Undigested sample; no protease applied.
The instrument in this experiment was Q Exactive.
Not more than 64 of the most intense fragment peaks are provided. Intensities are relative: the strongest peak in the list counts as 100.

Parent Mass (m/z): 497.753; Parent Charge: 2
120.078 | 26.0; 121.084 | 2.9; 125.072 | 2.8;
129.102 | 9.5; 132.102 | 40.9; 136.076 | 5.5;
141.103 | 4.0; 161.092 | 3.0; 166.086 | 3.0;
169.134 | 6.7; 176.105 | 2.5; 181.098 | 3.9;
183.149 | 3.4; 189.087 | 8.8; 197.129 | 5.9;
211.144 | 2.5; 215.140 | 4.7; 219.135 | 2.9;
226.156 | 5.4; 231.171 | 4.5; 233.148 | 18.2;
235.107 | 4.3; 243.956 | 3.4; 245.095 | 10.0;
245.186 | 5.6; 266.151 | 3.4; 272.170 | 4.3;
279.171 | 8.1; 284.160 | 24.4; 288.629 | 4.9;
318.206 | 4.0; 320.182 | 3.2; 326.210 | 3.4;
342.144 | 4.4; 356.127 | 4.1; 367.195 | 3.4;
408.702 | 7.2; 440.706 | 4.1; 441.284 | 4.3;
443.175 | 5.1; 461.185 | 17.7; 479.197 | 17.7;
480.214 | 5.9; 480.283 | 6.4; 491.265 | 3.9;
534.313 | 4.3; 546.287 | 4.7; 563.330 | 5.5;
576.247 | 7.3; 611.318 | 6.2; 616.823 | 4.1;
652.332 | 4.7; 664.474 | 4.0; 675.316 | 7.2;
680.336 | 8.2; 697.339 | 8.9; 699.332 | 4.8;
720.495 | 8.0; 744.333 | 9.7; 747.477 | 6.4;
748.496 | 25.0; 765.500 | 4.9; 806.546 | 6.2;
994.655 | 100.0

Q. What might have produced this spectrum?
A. M(ox)PSFPVSTL
Confidence in the match: good, 90%

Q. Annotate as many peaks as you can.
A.
* 132.102 = y1
* 120.078 = F immonium
* 284.160 = internal-PVS
* 233.148 = y2
* 461.185 = b4-H2O
* 479.197 = b4
* 245.095 = b2
* 744.333 = b7-H2O
* 576.247 = b5
* 675.316 = b6
* 611.318 = b6-CH4SO
* 215.140 = y2-H2O
* 181.098 = b2-CH4SO
* 266.151 = internal-PVS-H2O
* 320.182 = y3

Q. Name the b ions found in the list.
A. b2, b4, b5 and b6.

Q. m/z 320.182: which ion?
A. m/z 320.182 is identified as y3, representing the last 3 residues (STL), charge 1+.